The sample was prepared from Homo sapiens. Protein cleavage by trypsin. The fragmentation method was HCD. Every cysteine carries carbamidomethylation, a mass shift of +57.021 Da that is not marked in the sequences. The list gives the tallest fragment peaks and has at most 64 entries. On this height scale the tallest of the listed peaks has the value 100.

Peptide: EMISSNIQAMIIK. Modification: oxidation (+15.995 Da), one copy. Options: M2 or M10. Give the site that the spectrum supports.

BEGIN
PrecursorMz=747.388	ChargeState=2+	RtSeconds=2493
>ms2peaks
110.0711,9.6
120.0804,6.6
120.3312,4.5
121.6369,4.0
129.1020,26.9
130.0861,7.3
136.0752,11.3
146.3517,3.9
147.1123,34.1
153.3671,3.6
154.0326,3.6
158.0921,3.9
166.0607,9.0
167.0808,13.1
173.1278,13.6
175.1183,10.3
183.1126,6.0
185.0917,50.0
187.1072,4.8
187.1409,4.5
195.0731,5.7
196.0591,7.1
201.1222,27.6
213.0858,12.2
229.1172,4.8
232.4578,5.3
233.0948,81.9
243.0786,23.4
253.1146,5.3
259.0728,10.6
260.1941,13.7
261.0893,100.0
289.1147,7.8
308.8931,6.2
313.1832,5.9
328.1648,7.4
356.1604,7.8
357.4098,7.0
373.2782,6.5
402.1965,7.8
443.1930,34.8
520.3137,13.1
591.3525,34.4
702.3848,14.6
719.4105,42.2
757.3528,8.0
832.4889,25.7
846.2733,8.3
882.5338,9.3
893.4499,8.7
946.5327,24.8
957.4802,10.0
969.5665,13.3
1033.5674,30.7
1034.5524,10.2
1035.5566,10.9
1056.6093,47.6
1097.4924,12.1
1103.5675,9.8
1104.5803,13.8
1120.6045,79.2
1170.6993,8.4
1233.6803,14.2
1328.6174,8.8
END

It sits on M10: EMISSNIQAM[+15.9949]IIK. The ion evidence from b2 at 261.0893, y6 at 719.4105 and y10 at 1120.6045 matches a modified M10 and not a modification on M2.

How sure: very strong
Assigned peaks: b2 261.0893 | a2 233.0948 | y10 1120.6045 | y6 719.4105 | b4-H2O 443.1930 | y5 591.3525 | y1 147.1123 | y9 1033.5674 | int(IS) 201.1222 | y1-H2O 129.1020 | y7 832.4889 | y8 946.5327 | b2-H2O 243.0786 | y6-NH3 702.3848 | y11 1233.6803 | y2 260.1941 | int(IS-CO) 173.1278 | y9-CH4SO 969.5665 | y4 520.3137 | y10-NH3 1103.5675 | y8-CH4SO 882.5338 | b7-H2O 757.3528 | b3-H2O 356.1604 | int(ISSN) 402.1965 | int(SSN) 289.1147 | y1-NH3 130.0861 | y3 373.2782 | int(IS-H2O) 183.1126 | int(IQA) 313.1832